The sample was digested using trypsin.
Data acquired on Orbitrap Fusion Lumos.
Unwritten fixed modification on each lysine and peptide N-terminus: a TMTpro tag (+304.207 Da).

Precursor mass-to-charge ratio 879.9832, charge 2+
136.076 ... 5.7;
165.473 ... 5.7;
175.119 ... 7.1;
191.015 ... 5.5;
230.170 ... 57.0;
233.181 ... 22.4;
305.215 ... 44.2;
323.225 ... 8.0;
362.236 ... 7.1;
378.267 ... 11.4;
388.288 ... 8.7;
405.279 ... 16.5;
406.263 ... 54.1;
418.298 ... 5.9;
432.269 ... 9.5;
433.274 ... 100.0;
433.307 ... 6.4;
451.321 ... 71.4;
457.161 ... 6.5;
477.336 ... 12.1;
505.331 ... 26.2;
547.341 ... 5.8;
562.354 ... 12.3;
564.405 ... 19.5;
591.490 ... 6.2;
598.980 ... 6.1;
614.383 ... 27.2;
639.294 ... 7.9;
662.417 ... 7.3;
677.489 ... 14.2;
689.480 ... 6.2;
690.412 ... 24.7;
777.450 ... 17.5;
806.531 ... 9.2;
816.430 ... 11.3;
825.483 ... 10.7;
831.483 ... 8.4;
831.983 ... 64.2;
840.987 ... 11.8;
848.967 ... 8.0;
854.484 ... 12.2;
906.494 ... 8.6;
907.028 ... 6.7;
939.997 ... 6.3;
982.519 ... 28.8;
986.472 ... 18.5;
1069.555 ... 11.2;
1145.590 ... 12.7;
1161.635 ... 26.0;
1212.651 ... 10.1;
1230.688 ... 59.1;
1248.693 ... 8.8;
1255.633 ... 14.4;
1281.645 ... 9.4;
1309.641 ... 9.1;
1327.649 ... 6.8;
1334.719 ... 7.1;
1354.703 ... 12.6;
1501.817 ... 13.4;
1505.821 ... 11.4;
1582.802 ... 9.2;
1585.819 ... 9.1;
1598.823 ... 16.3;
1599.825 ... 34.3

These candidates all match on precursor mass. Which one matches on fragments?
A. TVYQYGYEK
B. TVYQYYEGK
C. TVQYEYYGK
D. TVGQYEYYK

Answer: D

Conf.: very strong
Annotated peaks:
  136.076 Y immonium
  305.215 cleaved tag
  378.267 a1
  406.263 b1
  451.321 y1
  477.336 a2
  505.331 b2
  562.354 b3
  614.383 y2
  662.417 a4
  690.412 b4
  777.450 y3
  906.494 y4
  982.519 b6
  1069.555 y5
  1145.590 b7